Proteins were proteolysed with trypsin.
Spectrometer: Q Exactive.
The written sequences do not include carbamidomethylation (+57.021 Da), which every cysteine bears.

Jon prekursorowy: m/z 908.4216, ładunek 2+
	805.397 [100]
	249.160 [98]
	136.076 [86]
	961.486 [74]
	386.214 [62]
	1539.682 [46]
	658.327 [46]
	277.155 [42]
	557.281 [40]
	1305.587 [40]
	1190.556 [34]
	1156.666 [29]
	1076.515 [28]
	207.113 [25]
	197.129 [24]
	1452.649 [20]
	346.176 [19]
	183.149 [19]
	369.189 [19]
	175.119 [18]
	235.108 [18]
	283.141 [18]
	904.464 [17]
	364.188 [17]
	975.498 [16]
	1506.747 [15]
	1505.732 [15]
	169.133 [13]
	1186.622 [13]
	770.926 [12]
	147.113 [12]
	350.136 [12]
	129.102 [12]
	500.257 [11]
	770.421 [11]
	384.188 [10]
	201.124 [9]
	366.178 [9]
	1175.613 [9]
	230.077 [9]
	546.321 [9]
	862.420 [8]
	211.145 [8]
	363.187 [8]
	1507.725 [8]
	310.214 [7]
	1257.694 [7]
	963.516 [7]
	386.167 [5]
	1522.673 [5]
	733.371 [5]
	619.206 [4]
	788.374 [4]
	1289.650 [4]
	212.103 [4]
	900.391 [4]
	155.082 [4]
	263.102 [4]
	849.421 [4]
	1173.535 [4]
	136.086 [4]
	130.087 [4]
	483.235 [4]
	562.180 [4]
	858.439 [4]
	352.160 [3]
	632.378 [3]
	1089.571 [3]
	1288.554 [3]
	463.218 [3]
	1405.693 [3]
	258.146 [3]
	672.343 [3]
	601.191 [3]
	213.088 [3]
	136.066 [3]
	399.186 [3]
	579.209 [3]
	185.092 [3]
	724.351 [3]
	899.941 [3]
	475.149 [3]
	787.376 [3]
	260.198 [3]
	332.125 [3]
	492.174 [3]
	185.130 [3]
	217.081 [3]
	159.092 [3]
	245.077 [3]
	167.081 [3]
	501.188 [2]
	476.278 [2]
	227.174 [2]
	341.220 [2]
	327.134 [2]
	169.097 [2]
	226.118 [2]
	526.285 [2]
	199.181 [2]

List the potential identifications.
* YLSFDNDGVFTGNPNR [99%]

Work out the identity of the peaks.
136.076  imm(Y)
175.119  y1
201.124  internal LS
207.113  internal SF-28
212.103  internal NP
230.077  internal DN
235.108  internal SF
249.160  a2
263.102  internal FD
277.155  b2
332.125  internal SFD-18
346.176  b3-18
350.136  internal SFD
364.188  b3
369.189  y3-17
386.167  internal NDGV
386.214  y3
463.218  internal LSFD
483.235  y4-17
492.174  internal FDND
500.257  y4
557.281  y5
658.327  y6
788.374  y7-17
805.397  y7
904.464  y8
961.486  y9
1076.515  y10
1173.535  y11-17
1190.556  y11
1288.554  y12-17
1305.587  y12
1452.649  y13
1539.682  y14